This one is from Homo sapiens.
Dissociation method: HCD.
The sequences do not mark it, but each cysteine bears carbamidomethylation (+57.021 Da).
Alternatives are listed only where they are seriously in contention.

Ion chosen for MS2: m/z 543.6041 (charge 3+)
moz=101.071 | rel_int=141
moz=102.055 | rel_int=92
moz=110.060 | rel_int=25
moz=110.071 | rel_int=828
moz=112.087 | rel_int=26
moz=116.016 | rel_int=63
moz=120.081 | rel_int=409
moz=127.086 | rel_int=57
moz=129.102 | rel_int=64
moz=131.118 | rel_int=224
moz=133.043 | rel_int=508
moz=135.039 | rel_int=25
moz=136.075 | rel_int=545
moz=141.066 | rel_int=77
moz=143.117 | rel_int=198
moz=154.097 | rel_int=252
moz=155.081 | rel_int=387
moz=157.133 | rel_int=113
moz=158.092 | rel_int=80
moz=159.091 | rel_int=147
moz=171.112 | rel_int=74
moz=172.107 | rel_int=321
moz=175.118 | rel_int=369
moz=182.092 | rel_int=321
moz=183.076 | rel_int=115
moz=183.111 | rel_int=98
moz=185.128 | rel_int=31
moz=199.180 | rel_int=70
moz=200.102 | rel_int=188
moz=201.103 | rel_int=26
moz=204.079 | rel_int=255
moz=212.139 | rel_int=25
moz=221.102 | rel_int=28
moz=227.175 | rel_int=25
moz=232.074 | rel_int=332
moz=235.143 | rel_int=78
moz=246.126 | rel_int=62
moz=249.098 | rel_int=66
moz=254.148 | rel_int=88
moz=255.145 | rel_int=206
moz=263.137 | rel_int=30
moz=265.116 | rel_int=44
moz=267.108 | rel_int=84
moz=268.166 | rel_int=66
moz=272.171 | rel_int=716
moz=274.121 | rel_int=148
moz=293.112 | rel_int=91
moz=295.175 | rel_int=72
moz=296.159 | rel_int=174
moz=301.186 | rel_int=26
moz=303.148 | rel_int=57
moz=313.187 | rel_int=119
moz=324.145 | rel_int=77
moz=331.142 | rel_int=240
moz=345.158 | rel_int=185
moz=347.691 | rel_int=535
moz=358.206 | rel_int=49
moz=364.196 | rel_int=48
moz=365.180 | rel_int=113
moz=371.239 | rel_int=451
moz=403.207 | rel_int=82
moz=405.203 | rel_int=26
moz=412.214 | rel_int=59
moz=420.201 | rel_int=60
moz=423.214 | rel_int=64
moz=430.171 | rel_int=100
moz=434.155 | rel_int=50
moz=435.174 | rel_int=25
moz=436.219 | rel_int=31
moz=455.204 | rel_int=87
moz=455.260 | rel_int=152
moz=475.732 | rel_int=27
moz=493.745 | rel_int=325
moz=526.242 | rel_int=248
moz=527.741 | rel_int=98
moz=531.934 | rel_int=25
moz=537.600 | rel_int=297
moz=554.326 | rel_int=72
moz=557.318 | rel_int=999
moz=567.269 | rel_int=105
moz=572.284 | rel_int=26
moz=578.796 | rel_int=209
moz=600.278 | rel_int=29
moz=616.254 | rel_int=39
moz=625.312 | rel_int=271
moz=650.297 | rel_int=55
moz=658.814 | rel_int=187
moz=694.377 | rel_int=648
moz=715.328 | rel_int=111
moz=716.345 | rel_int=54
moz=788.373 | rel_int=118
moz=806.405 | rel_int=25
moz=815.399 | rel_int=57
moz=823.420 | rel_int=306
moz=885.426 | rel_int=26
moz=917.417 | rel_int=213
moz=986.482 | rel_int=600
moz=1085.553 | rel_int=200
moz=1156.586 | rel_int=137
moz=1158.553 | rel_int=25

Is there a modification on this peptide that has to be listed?
No.

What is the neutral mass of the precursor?
Mass (neutral) 1627.790 Da, computed as (m/z − 1.00728) × 3.

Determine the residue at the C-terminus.
Arginine, symbol R.

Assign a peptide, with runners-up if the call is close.
QALCAVYEHWVPR (almost certain, 99%)

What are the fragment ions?
101.071 -> a1, 102.055 -> imm. E, 110.071 -> imm. H, 112.087 -> imm. R-NH3, 133.043 -> imm. C(cam), 136.075 -> imm. Y, 143.117 -> internal AV-CO, 157.133 -> internal AL-CO, 158.092 -> y1-NH3, 159.091 -> imm. W, 171.112 -> internal AV, 172.107 -> a2, 175.118 -> y1, 182.092 -> b2-H2O, 183.076 -> b2-NH3, 185.128 -> internal AL, 200.102 -> b2, 204.079 -> internal CA-CO, 232.074 -> internal CA, 235.143 -> internal VY-CO, 246.126 -> internal LC-CO, 249.098 -> internal EH-H2O, 255.145 -> y2-NH3, 263.137 -> internal VY, 265.116 -> internal YE-CO, 267.108 -> internal EH, 272.171 -> y2, 274.121 -> internal LC, 293.112 -> internal YE, 295.175 -> b3-H2O, 296.159 -> b3-NH3, 313.187 -> b3, 324.145 -> internal HW, 331.142 -> internal CAV, 345.158 -> internal ALC, 347.691 -> y5²⁺, 371.239 -> y3, 403.207 -> y6-H2O²⁺, 412.214 -> y6²⁺, 423.214 -> internal HWV, 430.171 -> internal YEH, 455.204 -> b4-H2O, 493.745 -> y7²⁺, 526.242 -> b5-H2O, 527.741 -> b9-H2O²⁺, 537.600 -> parent-H2O³⁺, 557.318 -> y4, 578.796 -> y9²⁺, 616.254 -> internal YEHW, 625.312 -> b6-H2O, 650.297 -> y10-NH3²⁺, 658.814 -> y10²⁺, 694.377 -> y5, 788.373 -> b7-H2O, 823.420 -> y6, 917.417 -> b8-H2O, 986.482 -> y7, 1085.553 -> y8, 1156.586 -> y9

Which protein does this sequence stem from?
UDP-glucose 6-dehydrogenase (UGDH, O60701), residues 193 to 205.

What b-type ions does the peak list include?
b2 and b3.

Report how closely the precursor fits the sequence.
Error -1.5 ppm vs. calculated m/z 543.6049.

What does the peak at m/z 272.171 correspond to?
The peak at m/z 272.171 comes from y2, that is, the last 2 residues (PR), charge 1+.